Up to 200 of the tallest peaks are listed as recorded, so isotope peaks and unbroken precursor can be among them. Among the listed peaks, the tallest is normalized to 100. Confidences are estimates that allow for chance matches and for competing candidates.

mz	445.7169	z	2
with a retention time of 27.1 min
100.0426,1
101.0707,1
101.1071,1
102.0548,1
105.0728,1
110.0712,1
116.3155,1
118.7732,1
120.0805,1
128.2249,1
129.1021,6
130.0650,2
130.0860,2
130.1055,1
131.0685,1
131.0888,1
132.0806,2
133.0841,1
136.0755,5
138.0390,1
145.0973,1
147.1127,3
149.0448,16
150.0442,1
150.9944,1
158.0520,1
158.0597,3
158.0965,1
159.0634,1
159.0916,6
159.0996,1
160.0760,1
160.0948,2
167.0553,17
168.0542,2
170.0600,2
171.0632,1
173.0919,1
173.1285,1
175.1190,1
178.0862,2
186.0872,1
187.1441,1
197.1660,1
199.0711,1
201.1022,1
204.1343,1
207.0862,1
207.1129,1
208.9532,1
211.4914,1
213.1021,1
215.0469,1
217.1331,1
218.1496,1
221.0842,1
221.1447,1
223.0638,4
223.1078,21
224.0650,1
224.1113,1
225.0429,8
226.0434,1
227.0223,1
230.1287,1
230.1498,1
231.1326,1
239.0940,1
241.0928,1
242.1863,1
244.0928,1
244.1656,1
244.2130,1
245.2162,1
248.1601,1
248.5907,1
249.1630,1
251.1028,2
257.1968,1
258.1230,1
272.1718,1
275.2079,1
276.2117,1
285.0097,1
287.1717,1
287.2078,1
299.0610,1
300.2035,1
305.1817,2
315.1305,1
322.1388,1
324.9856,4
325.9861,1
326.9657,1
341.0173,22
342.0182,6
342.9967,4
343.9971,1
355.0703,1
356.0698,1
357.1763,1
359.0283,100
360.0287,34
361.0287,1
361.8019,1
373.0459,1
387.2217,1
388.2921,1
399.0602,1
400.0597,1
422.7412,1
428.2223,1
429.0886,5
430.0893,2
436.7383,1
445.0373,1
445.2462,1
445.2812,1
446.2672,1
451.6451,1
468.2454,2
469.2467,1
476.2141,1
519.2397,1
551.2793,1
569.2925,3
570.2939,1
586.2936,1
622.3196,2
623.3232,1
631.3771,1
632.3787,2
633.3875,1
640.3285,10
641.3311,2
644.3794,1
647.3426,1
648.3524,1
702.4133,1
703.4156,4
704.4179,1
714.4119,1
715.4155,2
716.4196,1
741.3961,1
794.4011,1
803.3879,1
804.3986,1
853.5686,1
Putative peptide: SYATYGTK, 0.99
Modifications: none
Cleavages seen: 7 of 7
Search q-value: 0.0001
Protein match: Serine-threonine-isoleucine rich protein (EHI_098510, C4LXD1)
Position in protein: 1276-1283
Protein's organism: Entamoeba histolytica
Neutral mass: 889.419 Da
Fragment matches: 147.1127 is y1+; 248.1601 is y2+; 305.1817 is y3+; 468.2454 is y4+; 569.2925 is y5+; 640.3285 is y6+; 803.3879 is y7+; 251.1028 is b2+; 322.1388 is b3+; 129.1021 is y1-H2O+; 130.0860 is y1-NH3+; 230.1498 is y2-H2O+; 287.1717 is y3-H2O+; 551.2793 is y5-H2O+; 622.3196 is y6-H2O+; 223.1078 is a2+; 101.1071 is immonium K; 136.0755 is immonium Y; 130.1055 is y1-H2O+ isotope; 224.1113 is a2+ isotope; 249.1630 is y2+ isotope; 469.2467 is y4+ isotope; 570.2939 is y5+ isotope; 623.3232 is y6-H2O+ isotope; 641.3311 is y6+ isotope; 804.3986 is y7+ isotope

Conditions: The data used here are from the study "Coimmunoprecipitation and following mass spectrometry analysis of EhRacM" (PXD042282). The sample under study is from Entamoeba histolytica HM-1:IMSS. Experimental condition: strain: HM-1:IMSS; material: trophozoites; genotype: HA-EhRacM overexpression; treatment: DSP crosslinking; medium: BIS medium; extract: anti-HA co-immunoprecipitation eluate. Digestion: trypsin. Acquisition instrument: Orbitrap Fusion Lumos.